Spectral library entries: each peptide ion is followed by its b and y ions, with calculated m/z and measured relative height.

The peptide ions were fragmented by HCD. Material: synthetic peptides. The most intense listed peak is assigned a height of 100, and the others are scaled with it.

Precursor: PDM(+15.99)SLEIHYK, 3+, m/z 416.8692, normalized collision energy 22
147.113	19	y1
213.087	21	b2
224.121	30	y3²⁺
280.663	100	y4²⁺
310.176	51	y2
345.184	15	y5²⁺
360.122	18	b3
401.727	5	y6²⁺
445.243	15	y7²⁺
447.154	94	b4
447.235	87	y3
470.216	32	b8²⁺
518.760	34	y8²⁺
551.747	9	b9²⁺
560.238	33	b5
560.319	83	y4
576.274	92	y9²⁺
689.362	61	y5
802.365	7	b7
889.478	16	y7

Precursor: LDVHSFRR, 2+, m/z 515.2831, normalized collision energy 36
175.119	42	y1
229.118	16	b2
331.220	1	y2
351.693	25	y5²⁺
401.228	100	y6²⁺
458.741	8	y7²⁺
465.246	4	b4
478.288	3	y3
552.278	3	b5
565.320	15	y4
702.379	5	y5
801.448	1	y6
855.447	4	b7

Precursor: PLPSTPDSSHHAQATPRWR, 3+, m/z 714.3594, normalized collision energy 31
175.119	4	y1
211.144	19	b2
493.270	1	y8²⁺
496.277	1	b5
561.799	4	y9²⁺
630.329	2	y10²⁺
717.361	24	y12²⁺
774.874	3	y13²⁺
823.401	63	y14²⁺
873.925	13	y15²⁺
917.441	20	y16²⁺
965.967	100	y17²⁺
1022.509	4	y18²⁺

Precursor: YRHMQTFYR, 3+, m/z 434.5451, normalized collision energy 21
175.119	8	y1
229.119	11	b3²⁺
243.129	2	y3²⁺
294.639	8	b4²⁺
320.172	9	b2
338.182	15	y2
357.682	3	y5²⁺
358.668	78	b5²⁺
409.192	23	b6²⁺
423.202	32	y6²⁺
457.231	66	b3
482.727	6	b7²⁺
485.251	33	y3
491.732	6	y7²⁺
564.258	3	b8²⁺
569.782	2	y8²⁺
586.298	100	y4
588.271	25	b4
714.357	33	y5
716.330	5	b5
845.397	6	y6

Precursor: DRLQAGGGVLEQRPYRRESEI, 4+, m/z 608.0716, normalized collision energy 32
132.102	7	y1
257.143	20	b4²⁺
272.135	15	b2
292.661	11	b5²⁺
321.172	8	b6²⁺
349.683	11	b7²⁺
378.193	11	b8²⁺
385.219	16	b3
395.214	1	y6²⁺
427.728	4	b9²⁺
445.237	100	y10³⁺
488.251	8	y11³⁺
513.278	32	b4
525.272	15	y8²⁺
525.946	19	y12³⁺
558.969	9	y13³⁺
577.976	12	y14³⁺
584.315	13	b5
596.983	20	y15³⁺
599.655	3	b16³⁺
603.323	2	y9²⁺
615.990	30	y16³⁺
633.320	4	y5
639.669	27	y17³⁺
641.337	14	b6
651.689	4	b17³⁺
667.352	10	y10²⁺
682.356	14	y18³⁺
690.871	2	b13²⁺
698.358	8	b7
720.050	18	y19³⁺
723.714	3	b19³⁺
731.873	17	y11²⁺
755.379	42	b8
766.728	4	b20³⁺
788.416	27	y12²⁺
789.421	12	y6
837.950	4	y13²⁺
854.448	14	b9
866.460	5	y14²⁺
923.482	12	y16²⁺
959.000	6	y17²⁺
1096.575	8	b11

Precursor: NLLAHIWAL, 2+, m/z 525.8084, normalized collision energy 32
132.102	100	y1
203.139	57	y2
228.134	64	b2
341.218	29	b3
389.218	6	y3
412.245	7	y7²⁺
412.255	7	b4
424.742	3	b7²⁺
502.302	5	y4
549.314	59	b5
639.361	15	y5
662.398	71	b6
710.398	25	y6
823.482	46	y7
848.478	33	b7
919.515	41	b8

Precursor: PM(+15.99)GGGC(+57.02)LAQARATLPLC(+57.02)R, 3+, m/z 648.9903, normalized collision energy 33
175.119	11	y1
245.095	22	b2
273.147	1	y4²⁺
302.117	2	b3
359.138	1	b4
448.234	1	y3
529.300	1	y9²⁺
545.286	7	y4
593.330	4	y10²⁺
628.848	8	y11²⁺
644.300	2	b13²⁺
685.390	8	y12²⁺
700.842	2	b14²⁺
759.418	3	y6
765.406	5	y13²⁺
793.916	9	y14²⁺
822.427	13	y15²⁺
830.455	4	y7
850.938	100	y16²⁺
924.456	23	y17²⁺

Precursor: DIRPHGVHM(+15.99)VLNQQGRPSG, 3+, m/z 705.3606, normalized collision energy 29
163.071	3	y2
229.118	8	b2
260.124	25	y3
338.680	8	b6²⁺
385.219	21	b3
456.744	96	b8²⁺
473.247	36	y5
530.261	100	b9²⁺
579.795	60	b10²⁺
601.305	24	y6
601.801	5	y11²⁺
619.331	26	b5
636.338	27	b11²⁺
670.330	28	y12²⁺
676.353	14	b6
693.359	26	b12²⁺
729.364	31	y7
757.388	21	b13²⁺
775.421	58	b7
821.418	11	b14²⁺
843.407	89	y8
865.431	9	y16²⁺
912.480	21	b8
956.491	67	y9
1055.559	42	y10
1202.595	10	y11

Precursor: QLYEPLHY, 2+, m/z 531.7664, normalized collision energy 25
182.081	56	y1
242.150	16	b2
319.140	21	y2
405.213	2	b3
411.195	16	y6²⁺
432.224	27	y3
441.229	7	b7²⁺
529.277	100	y4
658.320	24	y5
821.383	54	y6
881.452	10	b7
934.467	5	y7